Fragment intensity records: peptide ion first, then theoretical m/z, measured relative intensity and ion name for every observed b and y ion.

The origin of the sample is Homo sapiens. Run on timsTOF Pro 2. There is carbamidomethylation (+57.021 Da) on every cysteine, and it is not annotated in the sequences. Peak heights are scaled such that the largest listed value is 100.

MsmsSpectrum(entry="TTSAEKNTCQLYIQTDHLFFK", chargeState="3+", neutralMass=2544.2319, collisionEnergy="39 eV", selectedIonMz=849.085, m_z=np.array([290.13, 294.18, 346.20, 441.25, 490.21, 497.22, 518.27, 554.33, 561.25, 574.81, 617.79, 618.31, 656.34, 691.39, 699.32, 712.88, 806.42, 833.40, 907.45, 907.47, 927.93, 964.47, 993.43, 996.46, 1035.53, 1121.49, 1126.54, 1128.56, 1148.61, 1172.08, 1234.57, 1311.67, 1397.64, 1552.82]), intensity=np.array([9, 34, 93, 16, 11, 30, 49, 21, 100, 32, 50, 63, 46, 39, 8, 37, 48, 31, 31, 18, 46, 9, 53, 35, 27, 35, 40, 24, 21, 26, 10, 32, 28, 18]), annotation=["b3", "y2", "y5^2+", "y3", "b5", "b9^2+", "y8^2+", "y4", "b10^2+", "y9^2+", "b11^2+", "b6", "y10^2+", "y5", "b12^2+", "y11^2+", "y6", "b8", "y14^2+", "y7", "b16^2+", "y15^2+", "b9", "b17^2+", "y8", "b10", "b19^2+", "y18^2+", "y9", "y19^2+", "b11", "y10", "b12", "y12"])

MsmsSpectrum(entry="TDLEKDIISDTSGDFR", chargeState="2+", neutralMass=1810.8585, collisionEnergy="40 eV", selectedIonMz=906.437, m_z=np.array([217.08, 322.19, 330.17, 437.21, 459.21, 494.24, 581.27, 587.30, 682.32, 702.33, 797.34, 815.41, 884.37, 928.50, 997.46, 1015.53, 1110.54, 1130.56, 1225.57, 1231.61, 1318.64, 1353.66, 1375.66, 1482.71, 1490.69, 1637.75]), intensity=np.array([14, 100, 17, 9, 39, 16, 27, 28, 37, 46, 24, 36, 58, 25, 41, 6, 19, 10, 36, 5, 2, 10, 7, 17, 13, 4]), annotation=["b2", "y2", "b3", "y3", "b4", "y4", "y5", "b5", "y6", "b6", "y7", "b7", "y8", "b8", "y9", "b9", "y10", "b10", "y11", "b11", "b12", "y12", "b13", "y13", "b14", "b15"])

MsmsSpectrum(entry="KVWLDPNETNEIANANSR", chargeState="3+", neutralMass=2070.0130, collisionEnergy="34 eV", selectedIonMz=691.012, m_z=np.array([376.19, 414.25, 447.23, 491.75, 527.33, 542.28, 561.27, 599.30, 609.79, 632.31, 642.36, 663.82, 715.34, 739.41, 745.40, 853.46, 874.44, 982.50, 988.48, 1089.53, 1197.59, 1326.63, 1332.61, 1439.72]), intensity=np.array([16, 31, 21, 68, 49, 59, 76, 38, 37, 100, 49, 59, 76, 20, 47, 66, 59, 21, 37, 17, 20, 17, 8, 33]), annotation=["y3", "b3", "y4", "b8^2+", "b4", "b9^2+", "y5", "b10^2+", "y11^2+", "y6", "b5", "b11^2+", "y13^2+", "b6", "y7", "b7", "y8", "b8", "y9", "y10", "b10", "b11", "y12", "b12"])

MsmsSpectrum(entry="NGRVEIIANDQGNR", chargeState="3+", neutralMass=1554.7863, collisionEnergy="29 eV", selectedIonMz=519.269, m_z=np.array([278.65, 289.16, 328.17, 335.19, 346.18, 427.25, 474.24, 556.28, 565.28, 589.27, 634.32, 669.37, 703.31, 774.35, 782.45, 853.49, 887.43, 967.53, 1082.56]), intensity=np.array([3, 10, 13, 9, 19, 2, 61, 87, 5, 23, 6, 100, 35, 33, 23, 12, 4, 7, 13]), annotation=["b5^2+", "y2", "b3", "b6^2+", "y3", "b8^2+", "y4", "b5", "y10^2+", "y5", "b12^2+", "b6", "y6", "y7", "b7", "b8", "y8", "b9", "b10"])

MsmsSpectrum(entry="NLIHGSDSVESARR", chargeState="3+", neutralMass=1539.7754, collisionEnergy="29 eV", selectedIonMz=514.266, m_z=np.array([402.72, 462.23, 489.29, 503.75, 532.26, 600.79, 618.33, 657.33, 804.43, 919.46, 1063.51]), intensity=np.array([43, 20, 30, 66, 98, 100, 18, 18, 19, 8, 78]), annotation=["y7^2+", "b9^2+", "y4", "y9^2+", "y10^2+", "y11^2+", "y5", "y12^2+", "y7", "y8", "y10"])

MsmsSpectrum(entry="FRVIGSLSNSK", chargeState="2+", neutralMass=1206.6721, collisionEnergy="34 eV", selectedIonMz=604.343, m_z=np.array([234.14, 304.18, 348.19, 403.25, 435.22, 516.33, 548.30, 573.35, 635.34, 660.38, 692.36, 773.47, 805.44, 860.50, 904.51, 974.54, 1061.57]), intensity=np.array([26, 100, 52, 32, 48, 9, 36, 8, 70, 9, 61, 20, 19, 33, 8, 59, 9]), annotation=["y2", "b2", "y3", "b3", "y4", "b4", "y5", "b5", "y6", "b6", "y7", "b7", "y8", "b8", "y9", "b9", "b10"])

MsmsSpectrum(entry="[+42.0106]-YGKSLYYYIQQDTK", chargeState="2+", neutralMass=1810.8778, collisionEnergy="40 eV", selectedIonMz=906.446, m_z=np.array([248.16, 363.19, 491.25, 619.30, 732.39, 895.45, 1058.52, 1221.58, 1334.66, 1421.69]), intensity=np.array([60, 100, 51, 99, 29, 36, 70, 51, 33, 11]), annotation=["y2", "y3", "y4", "y5", "y6", "y7", "y8", "y9", "y10", "y11"])

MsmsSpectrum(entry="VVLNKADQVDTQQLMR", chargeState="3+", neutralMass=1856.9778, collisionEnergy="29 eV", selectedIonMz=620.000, m_z=np.array([306.16, 312.23, 419.24, 426.27, 434.75, 446.22, 484.28, 547.30, 625.40, 656.35, 675.36, 716.86, 773.89, 776.41, 830.43, 868.49, 879.96, 891.44, 967.56, 1233.59, 1304.63]), intensity=np.array([68, 38, 77, 33, 67, 100, 14, 32, 36, 77, 64, 54, 91, 46, 30, 30, 97, 75, 100, 19, 67]), annotation=["y2", "b3", "y3", "b4", "b8^2+", "y7^2+", "b9^2+", "y4", "b6", "b12^2+", "y5", "y12^2+", "y13^2+", "y6", "y14^2+", "b8", "y15^2+", "y7", "b9", "y10", "y11"])

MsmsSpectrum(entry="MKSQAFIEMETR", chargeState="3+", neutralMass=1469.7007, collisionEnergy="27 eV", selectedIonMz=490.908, m_z=np.array([175.12, 276.17, 389.69, 405.21, 463.23, 475.23, 536.25, 546.27, 648.80, 665.29, 670.34, 693.34, 778.38, 806.42, 935.47]), intensity=np.array([17, 100, 42, 39, 7, 16, 26, 85, 27, 47, 39, 33, 19, 32, 17]), annotation=["y1", "y2", "y6^2+", "y3", "y7^2+", "b4", "y4", "b5", "b11^2+", "y5", "y11^2+", "b6", "y6", "b7", "b8"])

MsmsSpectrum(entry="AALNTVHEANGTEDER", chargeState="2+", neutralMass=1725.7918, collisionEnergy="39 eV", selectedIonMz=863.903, m_z=np.array([256.17, 304.16, 370.21, 419.19, 471.26, 570.32, 649.28, 706.30, 707.38, 820.34, 836.43, 891.38, 907.46, 1020.42, 1021.51, 1078.53, 1157.48, 1256.55, 1357.60, 1423.64, 1584.72]), intensity=np.array([15, 100, 7, 33, 26, 30, 8, 36, 8, 19, 58, 43, 39, 31, 18, 19, 63, 19, 28, 36, 22]), annotation=["b3", "y2", "b4", "y3", "b5", "b6", "y5", "y6", "b7", "y7", "b8", "y8", "b9", "y9", "b10", "b11", "y10", "y11", "y12", "b14", "y14"])

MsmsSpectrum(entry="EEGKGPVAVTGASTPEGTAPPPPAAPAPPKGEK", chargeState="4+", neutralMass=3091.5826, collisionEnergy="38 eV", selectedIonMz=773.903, m_z=np.array([259.09, 328.19, 501.23, 513.27, 558.32, 580.33, 628.85, 655.38, 677.38, 697.35, 726.41, 823.47, 856.45, 867.46, 894.50, 904.98, 1062.59, 1096.56, 1113.57, 1159.65, 1183.60, 1256.70, 1353.75, 1525.84]), intensity=np.array([77, 30, 61, 83, 16, 72, 93, 62, 96, 54, 29, 20, 17, 30, 30, 29, 14, 16, 16, 100, 74, 30, 48, 46]), annotation=["b2", "y6^2+", "b5", "b11^2+", "y5", "y12^2+", "y13^2+", "y6", "y14^2+", "b7", "y7", "y8", "y18^2+", "b9", "y9", "y19^2+", "y11", "b12", "y24^2+", "y12", "b13", "y13", "y14", "y16"])